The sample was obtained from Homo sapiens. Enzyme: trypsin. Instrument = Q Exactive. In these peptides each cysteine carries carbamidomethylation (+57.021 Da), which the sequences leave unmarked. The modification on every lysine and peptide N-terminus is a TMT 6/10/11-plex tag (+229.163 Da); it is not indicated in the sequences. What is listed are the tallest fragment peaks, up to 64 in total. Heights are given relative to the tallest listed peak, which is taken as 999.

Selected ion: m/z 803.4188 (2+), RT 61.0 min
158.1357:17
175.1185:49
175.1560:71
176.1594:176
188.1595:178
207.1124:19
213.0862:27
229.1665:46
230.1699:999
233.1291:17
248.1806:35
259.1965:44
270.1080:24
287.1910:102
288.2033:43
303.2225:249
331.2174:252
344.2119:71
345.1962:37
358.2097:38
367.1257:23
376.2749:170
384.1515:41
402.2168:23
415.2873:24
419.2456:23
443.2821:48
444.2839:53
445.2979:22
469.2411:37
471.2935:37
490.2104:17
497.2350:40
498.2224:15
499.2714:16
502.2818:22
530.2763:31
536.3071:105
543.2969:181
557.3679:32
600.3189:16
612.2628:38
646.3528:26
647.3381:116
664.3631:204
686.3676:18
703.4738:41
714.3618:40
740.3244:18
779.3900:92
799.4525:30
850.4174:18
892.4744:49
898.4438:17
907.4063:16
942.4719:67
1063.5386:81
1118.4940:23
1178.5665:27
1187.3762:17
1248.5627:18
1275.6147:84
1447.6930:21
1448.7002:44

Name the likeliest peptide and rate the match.
TPDGNLDQCK (prob. 0.99)

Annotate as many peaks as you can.
- 230.1699: whole tag
- 270.1080: int. PDG
- 303.2225: a1
- 331.2174: b1
- 376.2749: y1
- 384.1515: int. PDGN
- 497.2350: int. PDGNL
- 536.3071: y2
- 543.2969: b3
- 600.3189: b4
- 612.2628: int. PDGNLD
- 646.3528: y3-H2O
- 647.3381: y3-NH3
- 664.3631: y3
- 686.3676: a5
- 714.3618: b5
- 779.3900: y4
- 892.4744: y5
- 942.4719: b7
- 1063.5386: y7
- 1178.5665: y8
- 1275.6147: y9

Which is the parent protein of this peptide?
High affinity cationic amino acid transporter 1 (SLC7A1, P30825), residues 620 to 629.